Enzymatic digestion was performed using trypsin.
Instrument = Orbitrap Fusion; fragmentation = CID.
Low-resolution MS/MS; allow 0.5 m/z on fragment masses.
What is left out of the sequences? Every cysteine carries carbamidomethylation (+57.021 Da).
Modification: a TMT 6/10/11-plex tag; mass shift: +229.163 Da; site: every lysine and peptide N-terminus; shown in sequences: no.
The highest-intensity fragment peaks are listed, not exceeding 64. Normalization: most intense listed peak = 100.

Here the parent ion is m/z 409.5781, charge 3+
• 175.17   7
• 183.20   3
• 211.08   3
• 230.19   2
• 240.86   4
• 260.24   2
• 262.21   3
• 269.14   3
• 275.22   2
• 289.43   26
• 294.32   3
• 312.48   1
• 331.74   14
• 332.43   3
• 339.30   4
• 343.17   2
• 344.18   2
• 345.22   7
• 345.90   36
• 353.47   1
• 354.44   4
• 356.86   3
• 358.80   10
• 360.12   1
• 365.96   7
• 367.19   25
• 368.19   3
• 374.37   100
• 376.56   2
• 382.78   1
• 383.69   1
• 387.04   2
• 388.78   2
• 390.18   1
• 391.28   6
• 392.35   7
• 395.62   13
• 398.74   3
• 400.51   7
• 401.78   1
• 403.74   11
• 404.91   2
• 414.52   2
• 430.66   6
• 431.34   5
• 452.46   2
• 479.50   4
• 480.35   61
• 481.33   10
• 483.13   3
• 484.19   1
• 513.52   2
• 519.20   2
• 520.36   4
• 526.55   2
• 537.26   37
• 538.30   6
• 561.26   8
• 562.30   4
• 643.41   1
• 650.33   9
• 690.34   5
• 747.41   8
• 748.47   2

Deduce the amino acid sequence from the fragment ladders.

The 3+ precursor at m/z 409.5781 corresponds to a neutral mass of 1225.712 Da.

y series, read from the C-terminus, beginning at water plus a proton (19.018):
y1 175.17: +156.15 = R
y2 262.21: +87.04 = S
y4 537.26: +275.05 = tentatively C(+57.02) + D, or F + Q, or M(+15.99) + Q, order unknown
y5 650.33: +113.07 = L/I
y6 747.41: +97.08 = P
From the last y ion up to MH+: 479.31 = tentatively H + L/I, or S + Y, after taking off the terminal +229.16, order unknown

b series, N-terminal end first, starting from the mass of a proton (1.007):
b1 367.19: +366.18 = H with the terminal +229.16
b2 480.35: +113.16 = L/I
b4 690.34: +209.99 = tentatively L/I + P, order unknown

That gives HLPL[275.05]SR; these steps do not settle the rest. Read L as L or I.

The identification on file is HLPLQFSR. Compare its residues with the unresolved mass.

QF accounts for the 275.05 gap (calc. 275.127).
Its calculated mass is 1225.713 Da, and the precursor gives 1225.712.

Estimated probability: 0.99
Peak annotations: 374.37 [y6(2+)], 480.35 [b2], 537.26 [y4], 345.90 [b4(2+)], 289.43 [b3(2+)], 367.19 [b1], 403.74 [precursor-H2O(3+)], 481.33 [b2+i], 650.33 [y5], 747.41 [y6], 175.17 [y1], 391.28 [y3-H2O], 538.30 [y4+i], 690.34 [b4], 339.30 [a1], 368.19 [b1+i], 262.21 [y2], 269.14 [y4(2+)], 748.47 [y6+i]